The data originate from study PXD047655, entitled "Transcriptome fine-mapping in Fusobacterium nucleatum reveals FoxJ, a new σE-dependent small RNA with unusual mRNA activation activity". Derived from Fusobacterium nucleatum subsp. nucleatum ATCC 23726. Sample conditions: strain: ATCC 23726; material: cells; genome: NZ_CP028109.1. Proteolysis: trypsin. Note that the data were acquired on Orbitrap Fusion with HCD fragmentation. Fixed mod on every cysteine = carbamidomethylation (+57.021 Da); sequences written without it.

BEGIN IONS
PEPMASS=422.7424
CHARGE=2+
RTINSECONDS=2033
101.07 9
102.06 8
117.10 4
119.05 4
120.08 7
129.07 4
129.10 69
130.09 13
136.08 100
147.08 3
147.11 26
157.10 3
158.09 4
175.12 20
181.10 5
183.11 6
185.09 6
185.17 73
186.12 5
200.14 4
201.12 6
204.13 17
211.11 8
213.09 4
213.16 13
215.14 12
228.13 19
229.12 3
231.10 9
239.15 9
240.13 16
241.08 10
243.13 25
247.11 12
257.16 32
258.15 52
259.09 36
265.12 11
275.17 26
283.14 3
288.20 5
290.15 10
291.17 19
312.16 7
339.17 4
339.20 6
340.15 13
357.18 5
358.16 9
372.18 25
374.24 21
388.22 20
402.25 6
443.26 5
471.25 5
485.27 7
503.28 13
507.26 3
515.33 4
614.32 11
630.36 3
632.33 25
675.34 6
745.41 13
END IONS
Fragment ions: 101.07 (imm. Q), 102.06 (imm. E), 129.10 (y_1-H2O), 130.09 (y_1-NH3), 147.11 (y_1), 185.17 (a_2), 213.16 (b_2), 257.16 (y_2-H2O), 258.15 (y_2-NH3), 275.17 (y_2), 339.17 (internal EVQ-H2O), 340.15 (internal EEV-H2O), 357.18 (internal EVQ), 358.16 (internal EEV), 372.18 (internal LEE), 374.24 (y_3), 471.25 (b_4), 485.27 (y_4-H2O), 503.28 (y_4), 614.32 (y_5-H2O), 632.33 (y_5), 745.41 (y_6)
Putative peptide: VLEEVQK
Estimated probability: 0.99
Next best: none in contention
Modified residues: none
Chemical formula: C37H65N9O13
Share of listed intensity explained: 50%
Backbone bonds with an ion: 6 of 6
Protein: Aspartate--tRNA ligase (aspS, Q8RGJ4)
Protein positions: 61-67
Residues whose order the peaks leave open: none